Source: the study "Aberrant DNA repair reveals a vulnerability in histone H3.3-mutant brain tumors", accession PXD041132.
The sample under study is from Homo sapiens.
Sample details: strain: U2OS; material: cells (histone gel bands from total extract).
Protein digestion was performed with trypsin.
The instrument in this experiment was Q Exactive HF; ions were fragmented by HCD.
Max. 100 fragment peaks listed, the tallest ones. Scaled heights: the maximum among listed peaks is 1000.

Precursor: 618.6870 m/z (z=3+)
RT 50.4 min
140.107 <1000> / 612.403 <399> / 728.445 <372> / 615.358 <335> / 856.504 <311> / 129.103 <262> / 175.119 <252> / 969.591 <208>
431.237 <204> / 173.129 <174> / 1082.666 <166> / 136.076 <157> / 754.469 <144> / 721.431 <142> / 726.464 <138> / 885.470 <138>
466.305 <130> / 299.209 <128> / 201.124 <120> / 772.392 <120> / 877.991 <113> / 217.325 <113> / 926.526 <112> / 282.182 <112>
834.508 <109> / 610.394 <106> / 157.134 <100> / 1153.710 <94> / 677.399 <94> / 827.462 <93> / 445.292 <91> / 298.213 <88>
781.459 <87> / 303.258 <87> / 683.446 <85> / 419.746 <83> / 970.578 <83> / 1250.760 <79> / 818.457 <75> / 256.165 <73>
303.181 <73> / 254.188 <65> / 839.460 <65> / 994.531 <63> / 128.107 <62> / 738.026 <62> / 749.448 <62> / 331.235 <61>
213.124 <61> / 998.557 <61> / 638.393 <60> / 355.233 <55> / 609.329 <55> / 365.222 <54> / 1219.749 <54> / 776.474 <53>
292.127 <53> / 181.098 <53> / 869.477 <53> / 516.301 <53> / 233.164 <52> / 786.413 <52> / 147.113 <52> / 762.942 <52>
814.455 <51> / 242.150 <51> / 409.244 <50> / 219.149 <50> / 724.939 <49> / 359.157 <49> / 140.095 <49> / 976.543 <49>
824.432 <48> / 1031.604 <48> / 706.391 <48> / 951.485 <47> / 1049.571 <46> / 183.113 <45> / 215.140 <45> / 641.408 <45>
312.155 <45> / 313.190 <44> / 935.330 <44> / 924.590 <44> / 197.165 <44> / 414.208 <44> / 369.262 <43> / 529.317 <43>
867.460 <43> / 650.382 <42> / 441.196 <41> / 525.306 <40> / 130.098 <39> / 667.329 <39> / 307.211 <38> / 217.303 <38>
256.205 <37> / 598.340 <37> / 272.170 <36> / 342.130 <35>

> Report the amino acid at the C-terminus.
The residue is arginine (R).

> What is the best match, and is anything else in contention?
VTEQDKAILQLK(+56.03)QQR (90%)

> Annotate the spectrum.
y1+	175.12
y2+	303.18
y3+	431.24
y4+	615.36
y5+	728.45
y6+	856.50
y7+	969.59
y8+	1082.67
y9+	1153.71
y10++	641.41
y12++	762.94
y13++	827.46
y14++	877.99
b2+	201.12
b7+	772.39
b8+	885.47
b9+	998.56
y3-NH3+	414.21
y4-NH3+	598.34
y13-H2O++	818.46
y14-NH3++	869.48
b2-H2O+	183.11
b3-H2O+	312.16
b4-NH3+	441.20
b8-H2O+	867.46
a2+	173.13
internal AIL	298.21
internal ILQ	355.23
internal TEQ	359.16

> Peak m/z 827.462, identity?
The annotation at m/z 827.462 is y13++, which stands for the last 13 residues (EQDKAILQLKQQR), charge 2+.

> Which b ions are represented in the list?
b2, b7, b8 and b9.

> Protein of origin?
Charged multivesicular body protein 6 (CHMP6, Q96FZ7), residues 13 to 27.

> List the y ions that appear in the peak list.
y1, y2, y3, y4, y5, y6, y7, y8, y9, y10, y12, y13 and y14.